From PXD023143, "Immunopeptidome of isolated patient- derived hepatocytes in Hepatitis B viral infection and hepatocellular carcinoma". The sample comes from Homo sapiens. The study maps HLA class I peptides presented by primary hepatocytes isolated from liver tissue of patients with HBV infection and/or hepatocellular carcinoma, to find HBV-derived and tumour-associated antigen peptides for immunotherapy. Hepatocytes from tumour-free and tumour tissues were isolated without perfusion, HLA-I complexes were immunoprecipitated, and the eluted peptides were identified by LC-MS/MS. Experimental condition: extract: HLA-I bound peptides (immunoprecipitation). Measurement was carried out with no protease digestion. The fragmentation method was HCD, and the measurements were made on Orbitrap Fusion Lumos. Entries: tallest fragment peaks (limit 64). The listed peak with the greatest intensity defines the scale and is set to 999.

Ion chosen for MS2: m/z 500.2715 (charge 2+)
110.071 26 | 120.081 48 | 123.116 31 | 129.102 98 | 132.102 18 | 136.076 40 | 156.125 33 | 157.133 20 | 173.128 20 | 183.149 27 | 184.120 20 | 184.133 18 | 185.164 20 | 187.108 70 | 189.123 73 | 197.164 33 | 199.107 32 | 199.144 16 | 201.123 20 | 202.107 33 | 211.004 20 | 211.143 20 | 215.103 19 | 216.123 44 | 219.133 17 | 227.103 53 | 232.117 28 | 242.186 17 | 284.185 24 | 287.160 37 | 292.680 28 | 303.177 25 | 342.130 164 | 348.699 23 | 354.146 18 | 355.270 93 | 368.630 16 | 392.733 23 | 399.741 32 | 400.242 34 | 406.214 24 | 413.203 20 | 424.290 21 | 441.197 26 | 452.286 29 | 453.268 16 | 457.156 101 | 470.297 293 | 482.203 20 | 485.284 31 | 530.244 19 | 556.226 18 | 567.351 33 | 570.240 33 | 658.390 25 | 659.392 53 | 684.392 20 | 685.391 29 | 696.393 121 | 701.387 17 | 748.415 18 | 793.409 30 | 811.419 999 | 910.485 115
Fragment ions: 189.123 = y2 +VA; 530.244 = y5 +PED; 242.186 = b2 +KL; 355.270 = b3 +L; 470.297 = b4 +D; 567.351 = b5 +P; 696.393 = b6 +E; 348.699 = b6(2+); 811.419 = b7 +D; 406.214 = b7(2+); 910.485 = b8 +V; 452.286 = b4-H2O; 453.268 = b4-NH3; 793.409 = b7-H2O; 187.108 = int DV-CO; 199.107 = int PE-CO; 215.103 = int DV; 227.103 = int PE; 342.130 = int DPE; 441.197 = int PEDV; 457.156 = int DPED
Call: KLLDPEDVA, near certain, 99%
PTMs: none
Chemical formula: C44H74N10O16
Precursor mass error: +0.0 ppm
Explained intensity: 66%
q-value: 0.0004
From protein: Utrophin (UTRN, P46939)
Location: 226-234
Taxon: Homo sapiens